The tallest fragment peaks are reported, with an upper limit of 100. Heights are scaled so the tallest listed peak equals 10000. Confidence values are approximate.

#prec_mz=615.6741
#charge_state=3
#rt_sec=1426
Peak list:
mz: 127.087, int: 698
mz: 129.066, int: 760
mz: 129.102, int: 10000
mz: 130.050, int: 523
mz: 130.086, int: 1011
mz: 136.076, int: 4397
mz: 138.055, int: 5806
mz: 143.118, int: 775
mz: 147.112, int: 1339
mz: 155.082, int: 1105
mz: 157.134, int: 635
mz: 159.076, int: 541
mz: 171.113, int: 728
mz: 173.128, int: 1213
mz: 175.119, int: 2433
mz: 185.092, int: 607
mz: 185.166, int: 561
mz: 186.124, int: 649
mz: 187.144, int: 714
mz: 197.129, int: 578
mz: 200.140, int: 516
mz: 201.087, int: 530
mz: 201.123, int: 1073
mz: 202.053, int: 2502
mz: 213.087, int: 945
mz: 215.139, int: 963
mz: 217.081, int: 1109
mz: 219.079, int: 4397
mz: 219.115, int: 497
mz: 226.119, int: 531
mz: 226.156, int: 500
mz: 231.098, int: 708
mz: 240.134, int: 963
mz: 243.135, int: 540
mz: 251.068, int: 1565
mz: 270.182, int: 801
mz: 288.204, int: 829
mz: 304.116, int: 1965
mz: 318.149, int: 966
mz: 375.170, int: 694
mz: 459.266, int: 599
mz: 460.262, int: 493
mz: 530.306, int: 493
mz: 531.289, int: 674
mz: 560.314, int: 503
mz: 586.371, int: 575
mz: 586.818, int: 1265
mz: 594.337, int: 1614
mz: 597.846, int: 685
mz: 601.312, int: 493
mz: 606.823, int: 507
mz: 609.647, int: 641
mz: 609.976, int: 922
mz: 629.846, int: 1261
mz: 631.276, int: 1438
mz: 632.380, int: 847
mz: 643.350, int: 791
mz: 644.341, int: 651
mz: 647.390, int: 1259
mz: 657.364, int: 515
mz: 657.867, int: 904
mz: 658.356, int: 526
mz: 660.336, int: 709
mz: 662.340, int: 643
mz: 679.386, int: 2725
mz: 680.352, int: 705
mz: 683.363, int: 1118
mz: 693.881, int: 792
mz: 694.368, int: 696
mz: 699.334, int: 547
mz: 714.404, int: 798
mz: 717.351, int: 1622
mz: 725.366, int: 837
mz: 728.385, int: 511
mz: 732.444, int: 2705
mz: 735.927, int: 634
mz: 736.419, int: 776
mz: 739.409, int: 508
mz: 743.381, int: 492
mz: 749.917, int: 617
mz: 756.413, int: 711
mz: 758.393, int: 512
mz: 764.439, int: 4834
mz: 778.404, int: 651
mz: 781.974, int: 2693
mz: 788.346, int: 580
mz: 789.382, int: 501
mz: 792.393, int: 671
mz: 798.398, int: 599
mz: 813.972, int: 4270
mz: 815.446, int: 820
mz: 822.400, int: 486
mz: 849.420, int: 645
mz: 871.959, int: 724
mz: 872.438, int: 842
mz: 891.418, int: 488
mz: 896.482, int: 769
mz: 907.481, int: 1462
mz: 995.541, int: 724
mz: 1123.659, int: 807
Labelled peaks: y1 +K = 147.112, y5 = 632.380, y11^2+ = 594.337, y12^2+ +A = 629.846, y13^2+ +V = 679.386, y14^2+ +I = 735.927, y15^2+ +G = 764.439, y16^2+ +V = 813.972, b2 +AM(ox) = 219.079, b3 +V = 318.149, b4 +G = 375.170, b7 +IVA = 658.356, y1-H2O = 129.102, y1-NH3 = 130.086, y11-CH4SO = 1123.659, y13-CH4SO^2+ = 647.390, y15-CH4SO^2+ = 732.444, y16-CH4SO^2+ = 781.974, b2-CH4SO = 155.082, internal VGI = 270.182
Candidate: AM(ox)VGIVAGGGRIDKPM(ox)LK (90%)
PTMs: oxidation on M2 and oxidation on M16; Theoretical neutral mass: 1844.0012 Da; Precursor error: -0.4 ppm; Cleavages seen: 8 of 17; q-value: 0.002; Residues the ladder does not order: A1-M2, G8-D13, K14-L17

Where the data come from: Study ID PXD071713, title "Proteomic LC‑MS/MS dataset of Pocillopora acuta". Organism of origin: Pocillopora acuta. Sample details: material: whole larvae (pool of 10); time: planula larva. Proteolytic enzyme: trypsin. Run on Q Exactive HF, fragmented with HCD.